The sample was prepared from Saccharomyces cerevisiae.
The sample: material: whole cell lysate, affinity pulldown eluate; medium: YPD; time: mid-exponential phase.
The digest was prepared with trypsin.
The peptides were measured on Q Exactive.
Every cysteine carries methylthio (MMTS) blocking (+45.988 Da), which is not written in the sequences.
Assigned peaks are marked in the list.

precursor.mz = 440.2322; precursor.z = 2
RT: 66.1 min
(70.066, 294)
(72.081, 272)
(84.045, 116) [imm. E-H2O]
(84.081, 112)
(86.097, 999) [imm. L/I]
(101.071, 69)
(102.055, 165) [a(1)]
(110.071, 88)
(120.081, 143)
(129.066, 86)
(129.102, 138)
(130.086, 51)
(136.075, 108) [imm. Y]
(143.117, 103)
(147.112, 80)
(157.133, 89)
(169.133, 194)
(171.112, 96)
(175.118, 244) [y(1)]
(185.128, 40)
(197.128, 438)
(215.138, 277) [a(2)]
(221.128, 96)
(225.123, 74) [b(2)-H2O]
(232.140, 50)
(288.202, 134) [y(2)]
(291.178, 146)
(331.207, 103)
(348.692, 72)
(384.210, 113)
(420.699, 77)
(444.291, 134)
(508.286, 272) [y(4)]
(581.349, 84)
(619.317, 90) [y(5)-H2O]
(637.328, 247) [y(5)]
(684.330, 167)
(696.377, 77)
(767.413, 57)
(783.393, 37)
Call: EIEGYLR
How sure: 0.98
Modified residues: none
Calculated monoisotopic mass: 878.4498 Da
Source protein: GTP cyclohydrolase-2 (RIB1, P38066)
Protein positions: 293-299
Observed mass: 878.450 Da